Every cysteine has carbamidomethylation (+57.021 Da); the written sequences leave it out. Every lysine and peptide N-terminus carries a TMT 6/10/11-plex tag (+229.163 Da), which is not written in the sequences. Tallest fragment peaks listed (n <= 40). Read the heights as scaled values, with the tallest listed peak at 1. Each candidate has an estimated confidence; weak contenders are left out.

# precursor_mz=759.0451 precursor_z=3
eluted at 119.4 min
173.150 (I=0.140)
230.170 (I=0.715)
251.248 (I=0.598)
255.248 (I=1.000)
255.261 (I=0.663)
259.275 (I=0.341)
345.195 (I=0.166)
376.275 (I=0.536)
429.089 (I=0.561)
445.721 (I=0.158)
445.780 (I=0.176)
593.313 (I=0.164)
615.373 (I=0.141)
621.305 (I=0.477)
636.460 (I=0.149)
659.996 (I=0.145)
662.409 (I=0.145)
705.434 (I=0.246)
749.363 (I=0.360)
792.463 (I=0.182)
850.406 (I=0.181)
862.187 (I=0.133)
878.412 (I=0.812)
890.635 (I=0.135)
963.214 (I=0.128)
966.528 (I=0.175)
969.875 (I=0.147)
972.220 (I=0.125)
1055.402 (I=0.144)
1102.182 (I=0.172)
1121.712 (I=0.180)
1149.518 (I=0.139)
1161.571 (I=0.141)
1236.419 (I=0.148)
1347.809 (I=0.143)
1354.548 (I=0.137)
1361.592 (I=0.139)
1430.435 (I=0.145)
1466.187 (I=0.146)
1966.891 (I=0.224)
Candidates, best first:
* DFEQEMGTAASSSSLEK, confident
Modifications: only the fixed ones
Molecular formula: C90[13C]8H157N21[15N]2O36S
Theoretical neutral mass: 2274.1091 Da
Mass error: +1.9 ppm
Observed mass: 2274.113 Da
Fragment annotation: 230.17 [tag ion], 345.20 [b1], 376.28 [y1], 593.31 [a3], 621.31 [b3], 705.43 [y4], 749.36 [b4], 792.46 [y5], 878.41 [b5], 966.53 [y7], 1149.52 [b8-H2O]

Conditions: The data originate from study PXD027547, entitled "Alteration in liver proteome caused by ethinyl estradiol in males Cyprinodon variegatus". The sample was sourced from Cyprinodon variegatus. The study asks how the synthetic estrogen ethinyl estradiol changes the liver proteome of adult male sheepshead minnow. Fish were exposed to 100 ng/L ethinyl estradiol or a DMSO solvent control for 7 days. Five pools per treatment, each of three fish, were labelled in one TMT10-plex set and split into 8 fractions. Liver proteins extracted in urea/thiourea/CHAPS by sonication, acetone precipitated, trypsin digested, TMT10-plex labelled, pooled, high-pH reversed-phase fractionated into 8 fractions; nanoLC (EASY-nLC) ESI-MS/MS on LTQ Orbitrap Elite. Conditions of this sample: run type: fraction series; material: liver; sex: male; TMT mix: 5 ethinyl estradiol 100 ng/L pools and 5 solvent control (DMSO) pools; time: 7 days exposure. Digested with trypsin. What were the spectra measured on? LTQ Orbitrap Elite.